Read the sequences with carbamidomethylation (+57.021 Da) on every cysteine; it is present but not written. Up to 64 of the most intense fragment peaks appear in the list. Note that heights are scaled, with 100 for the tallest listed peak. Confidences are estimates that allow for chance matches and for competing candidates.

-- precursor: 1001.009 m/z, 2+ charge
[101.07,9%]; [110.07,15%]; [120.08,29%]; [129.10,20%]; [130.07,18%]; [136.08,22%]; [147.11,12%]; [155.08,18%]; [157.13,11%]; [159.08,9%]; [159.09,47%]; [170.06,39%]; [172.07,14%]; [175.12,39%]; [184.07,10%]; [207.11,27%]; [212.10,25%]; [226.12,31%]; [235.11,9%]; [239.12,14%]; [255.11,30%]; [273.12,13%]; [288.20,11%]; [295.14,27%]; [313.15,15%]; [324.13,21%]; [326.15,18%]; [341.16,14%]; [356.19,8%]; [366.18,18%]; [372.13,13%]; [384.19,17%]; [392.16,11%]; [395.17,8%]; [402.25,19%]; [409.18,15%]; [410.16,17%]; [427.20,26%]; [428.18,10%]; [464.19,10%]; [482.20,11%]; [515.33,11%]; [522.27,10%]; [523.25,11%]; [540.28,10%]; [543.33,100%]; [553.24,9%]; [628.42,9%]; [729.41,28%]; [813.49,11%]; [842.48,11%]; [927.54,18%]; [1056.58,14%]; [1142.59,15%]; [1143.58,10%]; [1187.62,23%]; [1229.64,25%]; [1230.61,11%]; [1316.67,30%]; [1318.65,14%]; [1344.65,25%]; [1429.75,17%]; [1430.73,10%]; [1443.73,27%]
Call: NGTATIVDSGNELWPASLR
Conf.: high
Elemental formula: C86H137N25O30; Calculated monoisotopic mass: 1999.9963 Da; Bond coverage: 11 of 18; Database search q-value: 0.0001; Source protein: NmrA-like domain-containing protein (NCU06945, Q7S0H1); Protein positions: 168-186; Order not fixed by the main ion series: N1-G2, A4-I6, G10-E12, P15-S17
Peak identities: 175.12: y1 +R; 288.20: y2 +L; 543.33: y5 +PAS; 729.41: y6 +W; 842.48: y7 +L; 1142.59: y10 +GNE; 1229.64: y11 +S; 1344.65: y12 +D; 1443.73: y13 +V; 172.07: b2 +NG; 273.12: b3 +T; 255.11: b3-H2O; 326.15: b4-H2O; 427.20: b5-H2O; 428.18: b5-NH3; 540.28: b6-H2O; 159.09: W immonium

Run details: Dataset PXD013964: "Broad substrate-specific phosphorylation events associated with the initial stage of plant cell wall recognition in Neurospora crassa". Species sampled: Neurospora crassa. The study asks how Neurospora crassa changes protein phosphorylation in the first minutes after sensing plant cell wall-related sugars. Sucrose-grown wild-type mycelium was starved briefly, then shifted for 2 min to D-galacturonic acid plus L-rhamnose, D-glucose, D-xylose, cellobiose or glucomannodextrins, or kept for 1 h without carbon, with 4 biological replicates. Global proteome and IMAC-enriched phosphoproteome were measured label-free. Sample conditions: strain: FGSC 2489; genotype: wild type; medium: Vogel's salts, pre-grown on 2% sucrose; treatment: D-galacturonic acid + L-rhamnose; dose: 1 mM each; time: 2 minute. Digestion protease: trypsin. Spectra from Q Exactive.